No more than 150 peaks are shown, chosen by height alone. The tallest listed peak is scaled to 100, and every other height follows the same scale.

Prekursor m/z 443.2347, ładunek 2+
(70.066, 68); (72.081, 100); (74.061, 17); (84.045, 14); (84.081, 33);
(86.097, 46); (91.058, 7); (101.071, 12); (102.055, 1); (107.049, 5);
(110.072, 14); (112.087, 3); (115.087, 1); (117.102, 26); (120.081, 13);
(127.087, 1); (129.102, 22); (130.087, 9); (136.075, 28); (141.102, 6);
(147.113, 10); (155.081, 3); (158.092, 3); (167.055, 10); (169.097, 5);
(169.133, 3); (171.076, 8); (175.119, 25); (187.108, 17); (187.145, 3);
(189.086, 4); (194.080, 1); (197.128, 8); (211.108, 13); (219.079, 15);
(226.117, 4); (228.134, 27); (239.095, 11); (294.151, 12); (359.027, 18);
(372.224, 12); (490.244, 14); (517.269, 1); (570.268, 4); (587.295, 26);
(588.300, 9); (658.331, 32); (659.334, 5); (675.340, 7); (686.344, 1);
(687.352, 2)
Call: VQAPPMSR (0.95)
Modifications: none; Error: +1.2 ppm; Share of listed intensity explained: 53%; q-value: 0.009; Stretches of unproven order: V1-Q2, P5-S7
Fragment ions:
mz,ion
70.066,imm P
72.081,imm V
84.045,imm Q-NH3
101.071,imm Q
112.087,imm R-NH3
141.102,int AP-CO
158.092,y1-NH3
169.097,int AP
175.119,y1
211.108,b2-NH3
219.079,int MS
228.134,b2
294.151,y5^2+
490.244,y4
570.268,y5-NH3
587.295,y5
588.300,y5 13C
658.331,y6
659.334,y6 13C

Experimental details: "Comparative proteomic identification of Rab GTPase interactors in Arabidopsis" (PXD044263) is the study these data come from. Source organism: Arabidopsis thaliana. Conditions of this sample: strain: Col-0; material: roots; treatment: naphthyl acetic acid; dose: 5 µM; time: 3 days after treatment (17 days growth); medium: 0.3x Murashige and Skoog, 1% sucrose, liquid; extract: anti-GFP co-immunoprecipitation of crosslinked microsomes. The digest was prepared with trypsin. Acquired on Q Exactive.